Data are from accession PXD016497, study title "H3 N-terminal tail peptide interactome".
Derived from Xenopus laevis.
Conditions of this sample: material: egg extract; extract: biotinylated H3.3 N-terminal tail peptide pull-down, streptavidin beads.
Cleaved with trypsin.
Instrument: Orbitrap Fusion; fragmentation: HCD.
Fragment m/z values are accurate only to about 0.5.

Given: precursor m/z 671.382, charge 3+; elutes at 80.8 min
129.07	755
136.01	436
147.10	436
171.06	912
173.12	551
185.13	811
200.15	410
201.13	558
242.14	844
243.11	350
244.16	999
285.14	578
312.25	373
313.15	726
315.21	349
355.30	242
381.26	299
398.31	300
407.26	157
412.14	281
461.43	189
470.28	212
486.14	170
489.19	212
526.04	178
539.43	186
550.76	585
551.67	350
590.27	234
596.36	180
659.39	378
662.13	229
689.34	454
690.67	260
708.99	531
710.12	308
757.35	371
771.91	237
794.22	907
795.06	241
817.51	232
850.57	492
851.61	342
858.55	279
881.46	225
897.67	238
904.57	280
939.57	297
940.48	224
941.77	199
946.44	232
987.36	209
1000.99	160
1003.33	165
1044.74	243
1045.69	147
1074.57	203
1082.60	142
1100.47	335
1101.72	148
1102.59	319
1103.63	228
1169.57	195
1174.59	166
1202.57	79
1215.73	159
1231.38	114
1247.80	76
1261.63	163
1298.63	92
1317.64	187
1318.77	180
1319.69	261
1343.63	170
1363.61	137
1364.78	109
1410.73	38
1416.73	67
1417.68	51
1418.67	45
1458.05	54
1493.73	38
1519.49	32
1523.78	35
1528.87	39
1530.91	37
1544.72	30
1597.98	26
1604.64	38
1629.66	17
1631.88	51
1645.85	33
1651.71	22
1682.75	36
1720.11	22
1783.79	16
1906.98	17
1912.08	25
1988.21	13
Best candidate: LGAALGLVGSAYHIVAFQPK, probability 99%
Mods: none | Formula: C95H150N24O24 | Share of listed intensity explained: 43% | Cleavages seen: 13 of 19 | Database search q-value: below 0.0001 | Precursor neutral mass: 2011.124 Da | Order not fixed by the main ion series: L1-G2, G6-L7, G9-A11, H13-I14, F17-Q18
Annotation:
- 129.07: y1-18
- 136.01: imm Y
- 147.10: y1
- 171.06: b2
- 242.14: b3
- 244.16: y2
- 285.14: a4
- 313.15: b4
- 470.28: y8(2+)
- 590.27: y5
- 596.36: b7
- 659.39: y12(2+)
- 689.34: y6
- 708.99: y13(2+)
- 794.22: y15(2+)
- 850.57: y16(2+)
- 939.57: y8
- 940.48: y8+i
- 1102.59: y9
- 1103.63: y9+i
- 1317.64: y12
- 1318.77: y12+i
- 1416.73: y13
- 1417.68: y13+i
- 1493.73: b16